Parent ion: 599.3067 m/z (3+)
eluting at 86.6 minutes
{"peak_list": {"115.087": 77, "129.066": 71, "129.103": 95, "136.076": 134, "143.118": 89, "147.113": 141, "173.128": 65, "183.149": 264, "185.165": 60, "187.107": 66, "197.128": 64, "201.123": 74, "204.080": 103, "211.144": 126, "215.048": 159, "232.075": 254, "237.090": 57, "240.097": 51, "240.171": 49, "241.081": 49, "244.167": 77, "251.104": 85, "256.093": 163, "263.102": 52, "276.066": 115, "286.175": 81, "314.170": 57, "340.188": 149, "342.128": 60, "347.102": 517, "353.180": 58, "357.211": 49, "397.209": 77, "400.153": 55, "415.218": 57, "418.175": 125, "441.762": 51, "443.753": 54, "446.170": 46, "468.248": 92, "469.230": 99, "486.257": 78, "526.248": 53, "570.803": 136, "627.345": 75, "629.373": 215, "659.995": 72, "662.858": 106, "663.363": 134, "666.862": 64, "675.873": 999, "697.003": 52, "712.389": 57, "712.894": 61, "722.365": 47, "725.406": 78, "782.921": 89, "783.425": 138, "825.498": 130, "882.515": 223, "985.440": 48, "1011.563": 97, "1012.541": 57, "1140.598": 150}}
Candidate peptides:
#1 AC(+57.02)DVPIEEGPVPRTGAK [confident, 99%]
Formula: C76H126N22O26S
Explained intensity: 65%
Bonds covered: 10 of 16
From protein: Glyoxalase domain-containing protein 5 (GLOD5, A6NK44)
Residues: 120-136
Protein's organism: Homo sapiens
Neutral mass: 1794.898 Da
Order not shown by the fragments: A1-C2, P10-V11, P12-A16
What each peak is:
internal-GA	129.066
y1-H2O	129.103
y1	147.113
internal-PI-CO	183.149
internal-VP	197.128
y2-NH3	201.123
a2	204.080
internal-PI	211.144
b2	232.075
internal-C(+57.02)D	276.066
internal-PIE	340.188
b3	347.102
a4	418.175
y9 2+	441.762
b4	446.170
internal-PIEE	469.230
internal-PIEEG	526.248
y11 2+	570.803
y12 2+	627.345
y6	629.373
y13-H2O 2+	666.862
y13 2+	675.873
y14 2+	725.406
y15 2+	782.921
y15 2+ 13C	783.425
y8	825.498
y9	882.515
y10	1011.563
y11	1140.598

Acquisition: The biological material was derived from Homo sapiens. Proteolysis: trypsin. Fragmentation technique: HCD.